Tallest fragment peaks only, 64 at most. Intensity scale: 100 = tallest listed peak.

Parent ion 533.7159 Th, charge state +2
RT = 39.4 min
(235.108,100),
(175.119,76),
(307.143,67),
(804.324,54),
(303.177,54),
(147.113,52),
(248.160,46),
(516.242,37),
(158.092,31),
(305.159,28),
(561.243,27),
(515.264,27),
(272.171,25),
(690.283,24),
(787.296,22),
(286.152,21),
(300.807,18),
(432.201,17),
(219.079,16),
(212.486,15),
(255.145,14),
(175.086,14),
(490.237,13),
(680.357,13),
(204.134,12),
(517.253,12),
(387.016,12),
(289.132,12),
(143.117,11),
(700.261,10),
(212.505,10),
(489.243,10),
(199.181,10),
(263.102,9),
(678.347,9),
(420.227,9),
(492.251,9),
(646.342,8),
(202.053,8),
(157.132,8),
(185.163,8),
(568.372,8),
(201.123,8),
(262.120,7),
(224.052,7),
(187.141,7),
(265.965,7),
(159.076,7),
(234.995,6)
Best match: DFNEEC(cam)PR (99%)
Modifications: carbamidomethylation on C6
Theoretical neutral mass: 1065.4186 Da
Explained intensity: 39%
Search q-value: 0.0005
Organism: Rattus norvegicus
Neutral mass: 1065.417 Da
Residues whose order the peaks leave open: D1-F2
Explained peaks: 175.119 is y1 | 272.171 is y2 | 432.201 is y3 | 561.243 is y4 | 690.283 is y5 | 804.324 is y6 | 263.102 is b2 | 158.092 is y1-NH3 | 255.145 is y2-NH3 | 787.296 is y6-NH3 | 235.108 is a2

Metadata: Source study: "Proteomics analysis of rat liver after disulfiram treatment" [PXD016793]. Species of origin: Rattus norvegicus. The sample: strain: Sprague-Dawley; material: liver; treatment: disulfiram; dose: 100 mg/kg body weight; medium: standard diet; time: 12 weeks. Digestion protease: trypsin. MS/MS on Q Exactive, fragmentation by HCD.